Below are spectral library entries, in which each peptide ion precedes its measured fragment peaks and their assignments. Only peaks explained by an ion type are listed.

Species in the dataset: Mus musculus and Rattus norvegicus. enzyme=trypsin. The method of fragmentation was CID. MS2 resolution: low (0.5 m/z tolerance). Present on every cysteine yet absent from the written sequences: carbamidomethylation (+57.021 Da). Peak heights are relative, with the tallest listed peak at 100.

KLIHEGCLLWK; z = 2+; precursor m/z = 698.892
333.16 25% y2+
337.22 12% b3-H2O+
446.31 8% y3+
474.23 8% b4-H2O+
476.22 10% b8++
492.24 17% b4+
521.76 53% y8++
532.78 21% b9++
578.29 42% y9++
603.39 23% b5-H2O+
621.22 19% b5+
625.87 30% b10++ or y10-H2O++
634.82 37% y10++
776.41 76% y6+
777.45 9% y6+ M+1
838.42 9% b7+
905.39 100% y7+
906.41 15% y7+ M+1
951.49 19% b8+
1042.46 78% y8+
1043.37 15% y8+ M+1
1064.54 80% b9+
1065.48 11% b9+ M+1
1155.53 29% y9+
1250.62 27% b10+
1268.63 13% y10+
Est. probability: 0.99